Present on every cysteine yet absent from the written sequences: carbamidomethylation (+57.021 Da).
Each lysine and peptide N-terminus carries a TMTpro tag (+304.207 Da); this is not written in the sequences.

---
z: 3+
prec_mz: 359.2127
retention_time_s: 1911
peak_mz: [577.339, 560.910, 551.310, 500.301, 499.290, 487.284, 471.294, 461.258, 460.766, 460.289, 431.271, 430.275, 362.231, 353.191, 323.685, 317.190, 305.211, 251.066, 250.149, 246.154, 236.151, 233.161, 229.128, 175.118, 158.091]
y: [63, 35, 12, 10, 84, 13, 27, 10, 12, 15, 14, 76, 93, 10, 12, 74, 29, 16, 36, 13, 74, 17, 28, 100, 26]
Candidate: GHFIAAR
Estimated probability: 99%
Monoisotopic mass: 1074.6259 Da
Matched intensity: 74%
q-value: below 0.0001
Residues the ladder does not order: none
Fragment annotation:
158.091 → y1-NH3
175.118 → y1
229.128 → y2-NH3
246.154 → y2
250.149 → b2^2
305.211 → cleaved tag
317.190 → y3
323.685 → b3^2
362.231 → b1
430.275 → y4
471.294 → a2
499.290 → b2
577.339 → y5

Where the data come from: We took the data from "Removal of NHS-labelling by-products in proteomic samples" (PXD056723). Species in the dataset: Homo sapiens and Bos taurus. Experimental condition: strain: Expi293; material: cell line tryptic peptides; treatment: Tris quench. Digest: trypsin. Fragment spectra were generated by HCD and measured on Orbitrap Ascend.